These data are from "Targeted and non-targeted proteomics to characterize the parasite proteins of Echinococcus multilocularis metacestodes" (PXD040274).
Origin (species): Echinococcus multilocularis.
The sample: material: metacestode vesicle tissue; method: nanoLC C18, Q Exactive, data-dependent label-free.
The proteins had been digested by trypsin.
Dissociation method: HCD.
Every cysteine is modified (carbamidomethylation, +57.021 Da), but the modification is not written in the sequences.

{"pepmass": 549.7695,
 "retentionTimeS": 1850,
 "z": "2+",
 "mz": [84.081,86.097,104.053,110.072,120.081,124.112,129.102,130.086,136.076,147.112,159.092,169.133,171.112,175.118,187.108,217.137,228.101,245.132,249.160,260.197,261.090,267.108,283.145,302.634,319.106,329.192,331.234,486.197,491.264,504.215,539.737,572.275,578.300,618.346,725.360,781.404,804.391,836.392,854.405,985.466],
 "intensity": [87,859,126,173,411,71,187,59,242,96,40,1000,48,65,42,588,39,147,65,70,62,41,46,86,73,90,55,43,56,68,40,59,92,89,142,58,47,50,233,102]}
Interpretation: LMEFSCALK
Est. probability: 99%
Modified residues: only the fixed ones | Elemental formula: C48H79N11O14S2 | Monoisotopic mass: 1097.5249 Da | Mass error: -0.4 ppm | Share of listed intensity explained: 57% | From protein: Stress-induced-phosphoprotein 1 (EmuJ_000264900, A0A087W2F4) | Precursor neutral mass: 1097.524 Da | Order not fixed by the main ion series: L1-M2
Interpreted peaks: 84.081 (imm(K-NH3)); 86.097 (imm(L/I)); 104.053 (imm(M)); 120.081 (imm(F)); 129.102 (y1-H2O); 130.086 (y1-NH3); 147.112 (y1); 217.137 (a2); 245.132 (b2); 260.197 (y2); 261.090 (internal ME); 319.106 (internal SCA); 331.234 (y3); 491.264 (y4); 578.300 (y5); 725.360 (y6); 836.392 (y7-H2O); 854.405 (y7)